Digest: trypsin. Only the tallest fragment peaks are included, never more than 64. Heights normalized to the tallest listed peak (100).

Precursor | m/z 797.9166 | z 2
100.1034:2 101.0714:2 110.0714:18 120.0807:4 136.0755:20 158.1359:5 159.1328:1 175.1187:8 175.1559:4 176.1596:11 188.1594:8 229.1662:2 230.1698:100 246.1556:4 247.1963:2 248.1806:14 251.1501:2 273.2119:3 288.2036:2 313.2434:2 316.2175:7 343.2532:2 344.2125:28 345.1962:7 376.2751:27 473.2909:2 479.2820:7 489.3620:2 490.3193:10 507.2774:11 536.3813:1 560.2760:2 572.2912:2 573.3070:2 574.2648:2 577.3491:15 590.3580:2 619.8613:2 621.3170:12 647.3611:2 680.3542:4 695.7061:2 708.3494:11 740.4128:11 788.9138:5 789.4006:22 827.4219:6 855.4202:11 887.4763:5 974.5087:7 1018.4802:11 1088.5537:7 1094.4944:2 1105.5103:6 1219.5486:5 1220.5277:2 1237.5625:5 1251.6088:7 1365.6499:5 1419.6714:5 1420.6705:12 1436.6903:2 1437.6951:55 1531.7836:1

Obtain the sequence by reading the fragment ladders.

The precursor ion (m/z 797.9166, charge 2+) has a neutral mass of 1593.819 Da.

y-ion ladder, read starting at the C-terminus, from H2O plus a proton (19.018):
y1 376.2751: +357.2573 = K(+229.16)
y2 490.3193: +114.0442 = N
y3 577.3491: +87.0298 = S
y4 740.4128: +163.0637 = Y
y5 887.4763: +147.0635 = F
y6 974.5087: +87.0324 = S
y7 1088.5537: +114.0450 = N
y8 1251.6088: +163.0551 = Y
Last y ion to whole peptide (MH+): 343.22 = N with the terminal +229.16

Series: b; read from: N-terminus; start: a proton (1.007):
b1 344.2125: +343.2052 = N with the terminal +229.16
b2 507.2774: +163.0649 = Y
b3 621.3170: +114.0396 = N
b4 708.3494: +87.0324 = S
b5 855.4202: +147.0708 = F
b6 1018.4802: +163.0600 = Y
b7 1105.5103: +87.0301 = S
b8 1219.5486: +114.0383 = N
From the final b ion to the whole peptide (MH+ minus water): 357.27 = K(+229.16)

matched_peptide = [TMT6plex]-NYNSFYSNK[TMT6plex]; calculated_mass = 1593.819 Da.

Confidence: 0.99
What each peak is: imm F at 120.0807, imm Y at 136.0755, cleaved tag at 230.1698, a1 at 316.2175, b1 at 344.2125, y1 at 376.2751, y2-NH3 at 473.2909, a2 at 479.2820, y2 at 490.3193, b2 at 507.2774, y3 at 577.3491, b3 at 621.3170, a4 at 680.3542, b4 at 708.3494, y4 at 740.4128, prec-H2O²⁺ at 788.9138, prec-NH3²⁺ at 789.4006, a5 at 827.4219, b5 at 855.4202, y5 at 887.4763, y6 at 974.5087, b6 at 1018.4802, y7 at 1088.5537, b7 at 1105.5103, b8 at 1219.5486, y8 at 1251.6088